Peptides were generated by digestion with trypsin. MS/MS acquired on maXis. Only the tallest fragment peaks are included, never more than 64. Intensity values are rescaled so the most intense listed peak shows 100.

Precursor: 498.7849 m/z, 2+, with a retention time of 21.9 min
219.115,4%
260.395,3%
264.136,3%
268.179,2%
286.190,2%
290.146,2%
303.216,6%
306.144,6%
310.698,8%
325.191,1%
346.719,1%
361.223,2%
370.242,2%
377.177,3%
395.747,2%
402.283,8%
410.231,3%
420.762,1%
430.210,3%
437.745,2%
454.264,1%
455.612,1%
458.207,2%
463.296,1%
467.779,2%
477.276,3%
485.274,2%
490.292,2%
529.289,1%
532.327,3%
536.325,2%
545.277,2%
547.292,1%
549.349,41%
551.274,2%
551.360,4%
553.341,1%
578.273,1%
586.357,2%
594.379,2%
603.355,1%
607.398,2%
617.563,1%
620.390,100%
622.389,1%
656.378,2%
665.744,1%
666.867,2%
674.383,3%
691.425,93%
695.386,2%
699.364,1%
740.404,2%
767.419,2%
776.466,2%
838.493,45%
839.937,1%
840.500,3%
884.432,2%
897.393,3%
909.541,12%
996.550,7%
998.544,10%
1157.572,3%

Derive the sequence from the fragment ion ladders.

The precursor ion at m/z 498.7849 carries charge 2+, so its neutral mass is 995.555 Da.

Stepping through the y ions from the C-terminus, beginning from water plus a proton (19.018):
y2 303.216: +284.198 = a gap consistent with K + R
y3 402.283: +99.067 = V
y4 549.349: +147.066 = F
y5 620.390: +71.041 = A
y6 691.425: +71.035 = A
y7 838.493: +147.068 = F
y8 909.541: +71.048 = A
From the last y ion to the intact peptide (MH+): 87.02 = S

b series (read from the N-terminus; start 1.007, a proton):
b? 306.144: +305.137 = an unassigned stretch
b? 377.177: +71.033 = A

The steps fix SAFAAFV[gap 284.198], where a mass stands for residues that they leave open.

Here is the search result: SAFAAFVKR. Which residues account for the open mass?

Gap 284.198 -> KR (284.196)
Total: 995.555 Da calculated, 995.555 Da from the precursor.

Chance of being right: 0.99
Annotated peaks:
ion	m/z
y2	303.22
y3	402.28
y4	549.35
y5	620.39
y5 2+	310.70
y6	691.43
y7	838.49
y8	909.54
b3	306.14
b4	377.18
y2-NH3	286.19
y4-NH3	532.33
y5-NH3	603.36
b5-H2O	430.21
int. AF	219.12